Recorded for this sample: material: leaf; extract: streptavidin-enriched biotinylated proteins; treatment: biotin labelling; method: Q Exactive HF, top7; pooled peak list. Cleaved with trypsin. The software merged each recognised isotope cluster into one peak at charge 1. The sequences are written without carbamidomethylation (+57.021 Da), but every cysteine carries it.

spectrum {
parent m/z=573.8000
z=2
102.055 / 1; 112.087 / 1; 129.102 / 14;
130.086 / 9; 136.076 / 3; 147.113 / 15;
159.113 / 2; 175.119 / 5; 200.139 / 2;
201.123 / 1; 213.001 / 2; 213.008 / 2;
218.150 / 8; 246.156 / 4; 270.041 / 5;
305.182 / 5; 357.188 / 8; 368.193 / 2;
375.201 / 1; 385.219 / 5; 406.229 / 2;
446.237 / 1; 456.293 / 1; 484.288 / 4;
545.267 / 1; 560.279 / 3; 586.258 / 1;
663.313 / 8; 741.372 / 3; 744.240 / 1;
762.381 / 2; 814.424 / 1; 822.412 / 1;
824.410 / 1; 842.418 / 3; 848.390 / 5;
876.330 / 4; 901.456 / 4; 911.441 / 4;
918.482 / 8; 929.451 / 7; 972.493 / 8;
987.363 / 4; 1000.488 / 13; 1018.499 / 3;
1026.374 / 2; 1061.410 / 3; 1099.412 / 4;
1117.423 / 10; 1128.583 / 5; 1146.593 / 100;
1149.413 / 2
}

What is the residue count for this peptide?
The peptide has 10 residues.

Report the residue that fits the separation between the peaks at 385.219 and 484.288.
The spacing comes out at 99.069. That corresponds to valine (V), residue mass 99.068.

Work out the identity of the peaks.
- R-NH3 immonium, 112.087
- y1-H2O, 129.102
- y1-NH3, 130.086
- y1, 147.113
- y2-H2O, 200.139
- a2, 201.123
- y2, 218.150
- y3, 305.182
- b3-NH3, 368.193
- b3, 385.219
- y4, 406.229
- a4, 456.293
- b4, 484.288
- y6, 663.313
- b6, 741.372
- y7, 762.381
- a7, 814.424
- b7-H2O, 824.410
- b7, 842.418
- y8-NH3, 901.456
- b8-H2O, 911.441
- y8, 918.482
- b8, 929.451
- a9, 972.493
- b9, 1000.488
- precursor, 1146.593

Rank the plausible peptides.
- LDRVPCTSAK [very strong, 99%]

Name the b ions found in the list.
b3, b4, b6, b7, b8 and b9.

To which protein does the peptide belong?
Eukaryotic translation initiation factor 2A (LOC104214969, A0A1U7VMD0, Nicotiana sylvestris), residues 37 to 46; it is shared, with other genes numbering 4.

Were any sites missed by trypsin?
Missed after R3; count 1.